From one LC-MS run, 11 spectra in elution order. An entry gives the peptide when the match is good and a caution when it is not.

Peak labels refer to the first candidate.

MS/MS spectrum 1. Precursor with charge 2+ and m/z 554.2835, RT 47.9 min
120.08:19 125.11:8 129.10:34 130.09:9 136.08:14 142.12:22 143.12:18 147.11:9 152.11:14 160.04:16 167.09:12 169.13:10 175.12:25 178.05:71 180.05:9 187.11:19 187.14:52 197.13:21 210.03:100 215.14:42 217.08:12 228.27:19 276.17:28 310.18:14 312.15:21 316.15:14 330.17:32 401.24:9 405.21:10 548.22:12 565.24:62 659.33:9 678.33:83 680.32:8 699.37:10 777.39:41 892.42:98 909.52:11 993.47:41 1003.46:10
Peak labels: y1 +R at 175.12, y2 +T at 276.17, y3 +E at 405.21, y4 +C[+57.0215] at 565.24, y5 +I at 678.33, y6 +V at 777.39, y7 +D at 892.42, y8 +T at 993.47, b2 +LT at 215.14, b3 +D at 330.17, y4-NH3 at 548.22, b2-H2O at 197.13, a2 at 187.14, int(TD) at 217.08, int(TDV) at 316.15
Assignment: LTDVIC[+57.0215]ETR selected as M+1 - confident

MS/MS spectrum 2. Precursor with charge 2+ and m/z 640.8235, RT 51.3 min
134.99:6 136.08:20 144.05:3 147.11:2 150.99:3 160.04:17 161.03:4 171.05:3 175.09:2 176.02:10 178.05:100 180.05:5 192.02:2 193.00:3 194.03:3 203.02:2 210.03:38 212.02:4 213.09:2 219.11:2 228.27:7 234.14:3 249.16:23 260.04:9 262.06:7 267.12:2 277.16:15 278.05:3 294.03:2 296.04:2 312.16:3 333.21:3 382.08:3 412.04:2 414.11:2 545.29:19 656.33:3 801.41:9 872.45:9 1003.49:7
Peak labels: y1 +K at 147.11, y2 +S at 234.14, y3 +V at 333.21, y5 +PD at 545.29, y8 +GAQ at 801.41, y9 +A at 872.45, y10 +M at 1003.49, b2 +LY at 277.16, y6-NH3 at 656.33, a2 at 249.16, int(PDV) at 312.16, immonium Y at 136.08
Assignment: LYMAGAQPDVSK selected as M+1 - confident

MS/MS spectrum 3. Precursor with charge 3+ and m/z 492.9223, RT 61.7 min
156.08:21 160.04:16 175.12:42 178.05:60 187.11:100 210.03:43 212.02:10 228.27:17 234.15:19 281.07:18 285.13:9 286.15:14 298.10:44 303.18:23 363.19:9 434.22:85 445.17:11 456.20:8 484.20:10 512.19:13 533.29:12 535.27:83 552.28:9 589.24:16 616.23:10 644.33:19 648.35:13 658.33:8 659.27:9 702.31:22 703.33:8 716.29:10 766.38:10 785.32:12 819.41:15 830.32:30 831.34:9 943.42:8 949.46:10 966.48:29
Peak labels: y2 +SK at 234.15, y3 +E at 363.19, y4 +A at 434.22, y5 +V at 533.29, b5 at 589.24, b6 +L at 702.31, y6-NH3 at 644.33
Assignment: SSHYNLLQVAESK selected as M+1 - confident

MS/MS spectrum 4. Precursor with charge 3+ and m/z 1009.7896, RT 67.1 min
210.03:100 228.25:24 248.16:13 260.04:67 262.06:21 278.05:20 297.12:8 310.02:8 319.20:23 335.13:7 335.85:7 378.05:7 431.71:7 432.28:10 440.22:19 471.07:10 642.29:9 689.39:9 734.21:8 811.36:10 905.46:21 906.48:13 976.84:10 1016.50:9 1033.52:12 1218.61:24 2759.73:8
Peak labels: y2 +TK at 248.16, y3 +A at 319.20, y4 +L at 432.28, y6 +QE at 689.39, y8 +SE at 905.46, y9 +Q at 1033.52, y11 +GQ at 1218.61, b3 +YGN at 335.13, y9-NH3 at 1016.50, b7-NH3 at 642.29
Assignment: YGNPGGLDAGGADFDSGQQGQQSEQELATK selected as M+2 - probable

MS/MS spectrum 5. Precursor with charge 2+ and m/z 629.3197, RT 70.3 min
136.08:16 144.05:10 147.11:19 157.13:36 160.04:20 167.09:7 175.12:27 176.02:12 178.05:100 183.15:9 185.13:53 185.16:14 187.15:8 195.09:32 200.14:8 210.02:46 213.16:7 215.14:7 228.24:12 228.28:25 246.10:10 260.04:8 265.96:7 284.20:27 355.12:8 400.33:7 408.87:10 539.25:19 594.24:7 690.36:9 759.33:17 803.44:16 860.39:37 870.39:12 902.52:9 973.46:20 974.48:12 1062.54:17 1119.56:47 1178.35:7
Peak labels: y1 +R at 175.12, y5 at 690.36, y6 +I at 803.44, y7 +V at 902.52, y8 +C[+57.0215] at 1062.54, y9 +G at 1119.56, b2 +HG at 195.09, b3 +C[+57.0215] at 355.12, a2 at 167.09
Assignment: HGC[+57.0215]VIEC[+57.0215]LLR selected as M+1 - confident

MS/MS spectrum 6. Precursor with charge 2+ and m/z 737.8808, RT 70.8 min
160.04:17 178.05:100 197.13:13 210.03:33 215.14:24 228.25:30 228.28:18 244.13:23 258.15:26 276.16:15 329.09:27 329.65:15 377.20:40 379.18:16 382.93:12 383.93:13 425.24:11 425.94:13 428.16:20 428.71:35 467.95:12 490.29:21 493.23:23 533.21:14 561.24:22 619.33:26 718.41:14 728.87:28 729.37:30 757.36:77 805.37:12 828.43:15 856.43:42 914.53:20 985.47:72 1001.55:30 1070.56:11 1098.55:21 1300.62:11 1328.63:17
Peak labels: y2 +EK at 276.16, y3 +T at 377.20, y4 +L at 490.29, y5 +E at 619.33, y6 +V at 718.41, y8 +PV at 914.53, y9 +S at 1001.55, b6 at 561.24, b8 +PV at 757.36, b9 +V at 856.43, b10 +E at 985.47, b11 +L at 1098.55, b13 +TE at 1328.63, y2-H2O at 258.15, a9 at 828.43, a11 at 1070.56, parent-H2O 2+ at 728.87, parent-NH3 2+ at 729.37, int(PV) at 197.13, int(LT) at 215.14, int(PVVE) at 425.24
Assignment: M[+15.9949]GS[-18.0106]TVSPVVELTEK - possible; M[+15.9949]GST[-18.0106]VSPVVELTEK - possible
Localization is not certain.

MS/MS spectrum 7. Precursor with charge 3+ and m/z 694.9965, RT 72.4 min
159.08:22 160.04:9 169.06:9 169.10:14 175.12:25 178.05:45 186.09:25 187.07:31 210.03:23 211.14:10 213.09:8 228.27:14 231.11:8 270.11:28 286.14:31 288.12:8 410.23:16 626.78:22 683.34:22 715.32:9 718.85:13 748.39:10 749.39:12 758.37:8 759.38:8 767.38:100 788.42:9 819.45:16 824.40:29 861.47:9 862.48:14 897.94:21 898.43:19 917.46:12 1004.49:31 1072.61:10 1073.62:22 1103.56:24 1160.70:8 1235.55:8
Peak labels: y1 +R at 175.12, y6 at 819.45, y6 2+ at 410.23, y11 2+ at 683.34, y12 2+ +A at 718.85, y13 2+ +P at 767.38, y14 2+ +N at 824.40, y15 2+ +F at 897.94, b2 +GT at 159.08, b3 +E at 288.12, y10-NH3 at 1235.55, y13-H2O 2+ at 758.37, b3-H2O at 270.11, int(PA) at 169.10, int(PL) at 211.14
Assignment: GTEFNPAIGTC[+57.0215]DYPLRDR selected as M+1 - confident

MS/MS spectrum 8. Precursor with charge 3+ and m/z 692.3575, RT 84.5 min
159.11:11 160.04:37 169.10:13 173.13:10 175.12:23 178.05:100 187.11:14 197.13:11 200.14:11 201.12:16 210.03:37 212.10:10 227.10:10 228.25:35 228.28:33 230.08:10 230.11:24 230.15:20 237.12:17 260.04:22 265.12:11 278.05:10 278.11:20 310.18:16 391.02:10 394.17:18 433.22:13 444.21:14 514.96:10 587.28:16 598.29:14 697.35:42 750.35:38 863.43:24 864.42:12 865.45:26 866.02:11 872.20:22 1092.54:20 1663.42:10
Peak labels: y2 +YK at 310.18, y3 2+ +Y at 237.12, y4 +N at 587.28, y5 +Y at 750.35, y6 +I at 863.43, y8 +TQ at 1092.54, b2 +AK at 200.14, b4 +ED at 444.21, b6 +PG at 598.29, b7 +V at 697.35, b9-H2O at 865.45, b9-H2O 2+ at 433.22
Assignment: AKEDPGVVSVTQIYNYYK selected as M+1 - confident

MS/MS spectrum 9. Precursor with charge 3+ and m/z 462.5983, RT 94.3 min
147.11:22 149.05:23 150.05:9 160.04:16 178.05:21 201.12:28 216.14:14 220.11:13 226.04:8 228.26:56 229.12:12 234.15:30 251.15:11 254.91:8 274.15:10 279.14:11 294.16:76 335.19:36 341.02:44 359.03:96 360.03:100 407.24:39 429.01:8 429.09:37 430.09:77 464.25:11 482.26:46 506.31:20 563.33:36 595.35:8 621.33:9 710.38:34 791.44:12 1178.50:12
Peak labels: y1 +K at 147.11, y2 +S at 234.15, y3 +T at 335.19, y4 +F at 482.26, y5 +I at 595.35, y6 +D at 710.38, b2 +[+57.0215]-VH at 294.16, b3 +L at 407.24, b4 +V at 506.31, b5 +G at 563.33, b7 +ID at 791.44, y2-H2O at 216.14, y4-H2O at 464.25
Assignment: [+57.0215]-VHLVGIDIFTSK - possible; VH[+57.0215]LVGIDIFTSK - unlikely
Localization is not certain.

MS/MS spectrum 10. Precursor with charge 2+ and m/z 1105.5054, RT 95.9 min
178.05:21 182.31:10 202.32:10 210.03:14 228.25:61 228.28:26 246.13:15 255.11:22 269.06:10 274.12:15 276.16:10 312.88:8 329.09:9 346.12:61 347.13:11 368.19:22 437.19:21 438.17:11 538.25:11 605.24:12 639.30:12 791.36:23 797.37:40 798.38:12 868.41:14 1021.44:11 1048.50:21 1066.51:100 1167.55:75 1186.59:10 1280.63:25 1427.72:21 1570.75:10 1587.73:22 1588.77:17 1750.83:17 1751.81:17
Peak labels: y2 +EK at 276.16, y4 +FD at 538.25, y5 +T at 639.30, y7 +GT at 797.37, y8 +A at 868.41, y10 +PT at 1066.51, y11 +T at 1167.55, y12 +I at 1280.63, y13 +F at 1427.72, y14 +C[+57.0215] at 1587.73, y15 +Y at 1750.83, b3 +GQC[+57.0215] at 346.12, y10-H2O at 1048.50, b3-NH3 at 329.09, b5-NH3 at 605.24, int(C[+57.0215]L-CO) at 246.13, int(C[+57.0215]L) at 274.12, int(C[+57.0215]LY) at 437.19
Assignment: GQC[+57.0215]LYC[+57.0215]FITPTAGTTFDEK selected as M+1 - confident

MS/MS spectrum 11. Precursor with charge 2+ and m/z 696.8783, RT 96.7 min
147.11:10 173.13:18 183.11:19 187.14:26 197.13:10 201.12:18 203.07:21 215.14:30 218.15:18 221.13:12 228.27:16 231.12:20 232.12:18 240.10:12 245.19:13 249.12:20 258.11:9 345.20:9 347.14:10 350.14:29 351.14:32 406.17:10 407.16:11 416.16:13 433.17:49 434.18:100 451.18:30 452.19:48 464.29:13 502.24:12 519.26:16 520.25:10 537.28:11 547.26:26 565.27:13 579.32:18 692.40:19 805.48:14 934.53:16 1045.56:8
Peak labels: y1 +K at 147.11, y2 +A at 218.15, y4 +FV at 464.29, y5 +D at 579.32, y6 +I at 692.40, y7 +L at 805.48, y8 +E at 934.53, b2 +VT at 201.12, y9-NH3 at 1045.56, b2-H2O at 183.11, a2 at 173.13
Assignment: VTEQELIDFVAK selected as M+1 - confident

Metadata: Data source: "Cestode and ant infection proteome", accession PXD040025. Material from Temnothorax nylanderi was analysed. Digestion protease: trypsin. Note that the data were acquired on Q Exactive HF with HCD fragmentation.